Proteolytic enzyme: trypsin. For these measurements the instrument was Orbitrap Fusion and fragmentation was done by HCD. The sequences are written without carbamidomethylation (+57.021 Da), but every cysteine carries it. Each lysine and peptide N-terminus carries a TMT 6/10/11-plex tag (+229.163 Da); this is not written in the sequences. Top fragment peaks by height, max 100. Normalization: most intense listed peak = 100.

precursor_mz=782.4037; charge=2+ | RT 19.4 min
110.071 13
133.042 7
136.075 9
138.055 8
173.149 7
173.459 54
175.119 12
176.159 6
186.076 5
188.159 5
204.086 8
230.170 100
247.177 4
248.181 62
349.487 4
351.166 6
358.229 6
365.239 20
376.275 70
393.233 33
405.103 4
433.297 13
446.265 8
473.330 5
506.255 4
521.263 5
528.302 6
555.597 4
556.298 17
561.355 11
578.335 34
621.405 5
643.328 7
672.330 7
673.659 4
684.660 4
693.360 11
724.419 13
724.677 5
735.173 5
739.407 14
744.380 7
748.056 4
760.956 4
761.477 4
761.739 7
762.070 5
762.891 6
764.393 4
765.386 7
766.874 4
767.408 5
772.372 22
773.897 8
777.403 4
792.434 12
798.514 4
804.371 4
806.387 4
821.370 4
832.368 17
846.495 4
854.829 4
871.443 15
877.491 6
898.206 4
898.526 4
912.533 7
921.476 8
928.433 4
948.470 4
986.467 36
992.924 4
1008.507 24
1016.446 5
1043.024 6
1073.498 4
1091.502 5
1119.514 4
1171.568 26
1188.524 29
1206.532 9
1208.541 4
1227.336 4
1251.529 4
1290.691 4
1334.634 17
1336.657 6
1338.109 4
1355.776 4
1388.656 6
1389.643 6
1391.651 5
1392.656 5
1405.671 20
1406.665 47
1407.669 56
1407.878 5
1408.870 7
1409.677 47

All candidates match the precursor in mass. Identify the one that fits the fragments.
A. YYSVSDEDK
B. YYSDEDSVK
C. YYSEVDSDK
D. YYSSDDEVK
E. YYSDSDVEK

Answer C: YYSEVDSDK.

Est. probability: 0.99
Annotation: 136.08 (imm. Y); 230.17 (tag ion); 365.24 (a1); 376.28 (y1); 393.23 (b1); 528.30 (a2); 556.30 (b2); 578.34 (y3); 643.33 (b3); 693.36 (y4); 744.38 (a4); 772.37 (b4); 792.43 (y5); 871.44 (b5); 921.48 (y6); 986.47 (b6); 1008.51 (y7); 1073.50 (b7); 1171.57 (y8); 1188.52 (b8)